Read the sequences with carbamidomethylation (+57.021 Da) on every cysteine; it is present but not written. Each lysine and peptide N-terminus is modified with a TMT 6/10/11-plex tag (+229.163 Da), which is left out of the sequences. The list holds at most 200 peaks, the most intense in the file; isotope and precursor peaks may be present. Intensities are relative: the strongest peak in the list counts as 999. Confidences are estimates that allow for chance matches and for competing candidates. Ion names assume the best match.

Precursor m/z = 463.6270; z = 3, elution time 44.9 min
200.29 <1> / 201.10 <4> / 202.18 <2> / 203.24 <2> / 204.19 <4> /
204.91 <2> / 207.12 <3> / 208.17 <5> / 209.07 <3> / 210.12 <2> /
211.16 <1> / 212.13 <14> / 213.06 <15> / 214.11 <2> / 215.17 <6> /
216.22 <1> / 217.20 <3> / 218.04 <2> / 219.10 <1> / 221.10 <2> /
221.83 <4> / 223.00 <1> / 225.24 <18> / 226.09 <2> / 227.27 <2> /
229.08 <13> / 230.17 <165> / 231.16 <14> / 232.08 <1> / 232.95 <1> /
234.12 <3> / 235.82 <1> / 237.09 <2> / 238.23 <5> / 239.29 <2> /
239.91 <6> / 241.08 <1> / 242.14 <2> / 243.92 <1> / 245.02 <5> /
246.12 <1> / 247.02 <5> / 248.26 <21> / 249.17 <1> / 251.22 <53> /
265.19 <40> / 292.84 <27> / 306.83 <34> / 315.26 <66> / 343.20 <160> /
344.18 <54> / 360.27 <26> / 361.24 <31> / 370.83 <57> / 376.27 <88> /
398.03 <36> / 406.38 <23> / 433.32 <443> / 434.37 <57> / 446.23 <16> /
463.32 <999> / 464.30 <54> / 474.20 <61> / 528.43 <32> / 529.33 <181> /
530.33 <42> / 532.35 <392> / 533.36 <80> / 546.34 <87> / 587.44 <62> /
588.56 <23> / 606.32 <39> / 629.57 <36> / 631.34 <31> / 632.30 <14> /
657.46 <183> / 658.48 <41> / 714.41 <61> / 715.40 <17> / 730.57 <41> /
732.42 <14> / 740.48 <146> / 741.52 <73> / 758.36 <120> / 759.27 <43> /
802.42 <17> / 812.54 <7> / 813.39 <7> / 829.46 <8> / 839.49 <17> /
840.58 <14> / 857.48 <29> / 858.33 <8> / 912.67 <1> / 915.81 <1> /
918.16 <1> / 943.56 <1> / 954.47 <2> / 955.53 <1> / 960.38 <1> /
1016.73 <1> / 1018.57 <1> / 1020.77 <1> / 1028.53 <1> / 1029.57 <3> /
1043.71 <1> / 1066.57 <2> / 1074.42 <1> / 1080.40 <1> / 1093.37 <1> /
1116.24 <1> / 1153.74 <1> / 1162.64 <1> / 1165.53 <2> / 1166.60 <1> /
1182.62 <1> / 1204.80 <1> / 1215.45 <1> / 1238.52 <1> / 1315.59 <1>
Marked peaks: y1 (376.27); y2 (433.32); y3 (532.35); y4 (631.34); y5 (732.42); b1 (343.20); b2 (529.33); b2++ (265.19); b3 (657.46); b4 (758.36); b5 (857.48); b4-H2O++ (370.83); b5-H2O (839.49); a1 (315.26); y2 13C (434.37); b2 13C (530.33); y3 13C (533.36); y4 13C (632.30); b3 13C (658.48); b4 13C (759.27); b5 13C (858.33)
Candidates, best first:
- LWQTVVGK	99%
Chemical formula: C60[13C]8H111N13[15N]2O15
Monoisotopic mass: 1387.8593 Da
Explained intensity: 46%
Backbone bonds with an ion: 7 of 7
Protein match: Serine-threonine kinase receptor-associated protein (Strap, Q9Z1Z2)
Location: 291-298
Precursor neutral mass: 1387.859 Da

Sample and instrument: Origin (species): Mus musculus. Digested with trypsin. Analysis was carried out on Orbitrap Eclipse. Fragment masses are of low resolution, good to about 0.5 m/z.